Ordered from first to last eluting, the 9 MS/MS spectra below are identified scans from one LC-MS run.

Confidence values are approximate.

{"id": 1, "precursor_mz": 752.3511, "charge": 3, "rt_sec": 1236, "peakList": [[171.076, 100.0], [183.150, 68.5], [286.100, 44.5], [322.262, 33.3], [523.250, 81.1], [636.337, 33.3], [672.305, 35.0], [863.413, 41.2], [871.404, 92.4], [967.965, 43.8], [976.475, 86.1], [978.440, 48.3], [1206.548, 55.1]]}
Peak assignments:
y5: 523.250
y6 +L: 636.337
y11: 1206.548
y12(2+) +H: 672.305
y16(2+): 871.404
y18(2+) +PI: 976.475
y18-NH3(2+): 967.965
b2-H2O: 171.076
b3-H2O: 286.100
Best candidate: STDPIGINNHNNNNNLSSSSR
Certainty: 90%

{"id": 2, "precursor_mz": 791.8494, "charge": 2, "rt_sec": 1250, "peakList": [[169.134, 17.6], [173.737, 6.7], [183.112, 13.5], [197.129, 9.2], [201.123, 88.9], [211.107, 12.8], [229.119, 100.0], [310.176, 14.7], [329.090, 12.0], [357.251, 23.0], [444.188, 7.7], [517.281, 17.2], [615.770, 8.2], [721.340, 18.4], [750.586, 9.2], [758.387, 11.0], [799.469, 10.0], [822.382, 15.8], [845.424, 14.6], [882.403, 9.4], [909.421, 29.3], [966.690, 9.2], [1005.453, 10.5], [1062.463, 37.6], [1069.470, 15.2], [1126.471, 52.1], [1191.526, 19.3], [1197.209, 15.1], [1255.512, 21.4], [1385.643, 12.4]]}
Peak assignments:
y3 +PLK: 357.251
y4 +C[Carbamidomethyl]: 517.281
y6 +GM[Oxidation]: 721.340
y7 +T: 822.382
y8 +S: 909.421
y10 +GC[Carbamidomethyl]: 1126.471
y11 +E: 1255.512
b2 +EV: 229.119
y7-CH4SO: 758.387
y8-CH4SO: 845.424
y9-CH4SO: 1005.453
b2-H2O: 211.107
b3-H2O: 310.176
a2: 201.123
Best candidate: EVVEGC[Carbamidomethyl]STGM[Oxidation]C[Carbamidomethyl]PLK
Certainty: 99%

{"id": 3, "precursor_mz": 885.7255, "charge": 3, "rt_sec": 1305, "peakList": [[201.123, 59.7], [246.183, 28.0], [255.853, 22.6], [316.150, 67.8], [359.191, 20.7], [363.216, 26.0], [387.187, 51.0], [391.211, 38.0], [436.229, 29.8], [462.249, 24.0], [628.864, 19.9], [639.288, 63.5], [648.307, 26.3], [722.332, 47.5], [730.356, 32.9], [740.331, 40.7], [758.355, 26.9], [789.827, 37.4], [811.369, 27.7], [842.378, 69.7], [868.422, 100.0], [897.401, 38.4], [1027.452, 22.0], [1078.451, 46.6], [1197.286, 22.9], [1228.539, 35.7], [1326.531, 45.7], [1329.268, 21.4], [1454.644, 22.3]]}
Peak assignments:
y2 +VK: 246.183
y8: 897.401
y12: 1326.531
y13 +K: 1454.644
y19(2+): 1078.451
b2 +SI: 201.123
b3 +D: 316.150
b4 +A: 387.187
b7 +LTE: 730.356
b13(2+): 722.332
a4: 359.191
Best candidate: SIDALTENENNKNDAEC[Carbamidomethyl]SDSTTVK
Certainty: 90%

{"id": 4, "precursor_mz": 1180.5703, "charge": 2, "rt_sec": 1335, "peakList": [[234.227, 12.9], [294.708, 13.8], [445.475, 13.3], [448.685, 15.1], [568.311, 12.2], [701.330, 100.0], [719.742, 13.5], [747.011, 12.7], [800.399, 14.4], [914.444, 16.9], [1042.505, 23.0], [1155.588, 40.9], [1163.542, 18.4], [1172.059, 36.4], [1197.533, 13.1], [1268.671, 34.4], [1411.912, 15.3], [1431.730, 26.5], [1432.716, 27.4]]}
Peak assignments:
y6: 701.330
y7 +V: 800.399
y8 +N: 914.444
y9 +Q: 1042.505
y10 +I: 1155.588
y11 +I: 1268.671
y12 +Y: 1431.730
parent-NH3(2+): 1172.059
Best candidate: QNNENSNKYIIQNVPNNNSR
Certainty: 90%

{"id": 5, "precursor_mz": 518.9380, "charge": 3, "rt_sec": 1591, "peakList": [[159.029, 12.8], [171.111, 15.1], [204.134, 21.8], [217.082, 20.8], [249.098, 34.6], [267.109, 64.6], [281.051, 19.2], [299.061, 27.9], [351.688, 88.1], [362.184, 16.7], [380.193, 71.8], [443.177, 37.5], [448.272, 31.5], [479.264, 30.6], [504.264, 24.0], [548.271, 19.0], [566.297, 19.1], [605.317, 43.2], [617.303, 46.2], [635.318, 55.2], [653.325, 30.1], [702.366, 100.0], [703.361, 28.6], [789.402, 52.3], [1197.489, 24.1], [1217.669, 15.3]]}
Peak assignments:
y4: 504.264
y5 +T: 605.317
y6 +P: 702.366
y6(2+): 351.688
y7 +S: 789.402
b2 +EH: 267.109
b3 +I: 380.193
b4 +V: 479.264
b5 +S: 566.297
b6 +S: 653.325
b2-H2O: 249.098
b3-H2O: 362.184
b6-H2O: 635.318
internal-TD: 217.082
internal-PTDE: 443.177
Best candidate: EHIVSSISPTDELK
Certainty: 99%

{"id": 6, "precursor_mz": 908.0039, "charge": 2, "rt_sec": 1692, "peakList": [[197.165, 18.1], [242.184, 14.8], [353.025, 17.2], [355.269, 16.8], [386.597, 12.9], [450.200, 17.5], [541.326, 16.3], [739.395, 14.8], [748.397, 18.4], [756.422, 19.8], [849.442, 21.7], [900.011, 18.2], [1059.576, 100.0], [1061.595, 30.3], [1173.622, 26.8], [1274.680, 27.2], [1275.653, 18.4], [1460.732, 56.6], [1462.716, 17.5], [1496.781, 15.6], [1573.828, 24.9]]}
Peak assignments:
y7: 748.397
y8 +T: 849.442
y10 +PL: 1059.576
y11 +N: 1173.622
y12 +T: 1274.680
y14 +GE: 1460.732
y15 +I: 1573.828
b2 +KL: 242.184
b3 +I: 355.269
b5 +GE: 541.326
b7 +TN: 756.422
b7-NH3: 739.395
Best candidate: KLIGETNPLTSNTGTIR
Certainty: 90%

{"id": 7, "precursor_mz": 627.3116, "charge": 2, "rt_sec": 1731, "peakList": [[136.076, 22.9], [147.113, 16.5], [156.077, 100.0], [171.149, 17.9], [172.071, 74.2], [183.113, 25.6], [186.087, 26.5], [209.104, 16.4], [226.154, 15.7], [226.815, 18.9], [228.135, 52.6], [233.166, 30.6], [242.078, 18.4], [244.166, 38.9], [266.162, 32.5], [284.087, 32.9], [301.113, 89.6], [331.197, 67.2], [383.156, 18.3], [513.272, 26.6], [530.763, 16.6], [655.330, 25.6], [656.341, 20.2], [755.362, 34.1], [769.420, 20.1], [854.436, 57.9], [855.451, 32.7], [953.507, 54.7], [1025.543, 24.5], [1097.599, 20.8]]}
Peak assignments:
y1 +K: 147.113
y2 +P: 244.166
y3 +S: 331.197
y6 +NYF: 755.362
y7 +V: 854.436
y8 +V: 953.507
b2 +NG: 172.071
b3 +E: 301.113
y2-H2O: 226.154
b3-NH3: 284.087
b4-NH3: 383.156
imm(Y): 136.076
Best candidate: NGEVVNYFSPK
Certainty: 99%

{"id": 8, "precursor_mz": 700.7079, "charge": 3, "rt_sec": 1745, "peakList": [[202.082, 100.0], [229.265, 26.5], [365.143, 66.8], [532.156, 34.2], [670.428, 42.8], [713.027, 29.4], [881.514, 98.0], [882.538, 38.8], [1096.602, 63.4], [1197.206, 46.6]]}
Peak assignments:
y8: 881.514
y10 +SQ: 1096.602
b2 +SN: 202.082
b3 +Y: 365.143
Best candidate: SNYVIGELQSQPNPALKNK
Certainty: 90%

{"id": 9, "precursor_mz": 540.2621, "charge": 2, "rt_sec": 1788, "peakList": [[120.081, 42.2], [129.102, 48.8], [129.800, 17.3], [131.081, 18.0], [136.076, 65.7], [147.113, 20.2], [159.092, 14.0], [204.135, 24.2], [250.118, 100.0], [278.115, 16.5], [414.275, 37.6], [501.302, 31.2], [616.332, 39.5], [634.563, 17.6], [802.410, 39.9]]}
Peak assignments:
y1 +K: 147.113
y2 +G: 204.135
y4 +PL: 414.275
y5 +S: 501.302
y6 +D: 616.332
y7 +W: 802.410
b2 +NY: 278.115
y1-H2O: 129.102
a2: 250.118
imm(Y): 136.076
imm(W): 159.092
Best candidate: NYWDSPLGK
Certainty: 99%

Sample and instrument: Sample details: organism: Plasmodium falciparum. Proteins were subjected to digestion with trypsin. Note that fragmentation was by HCD.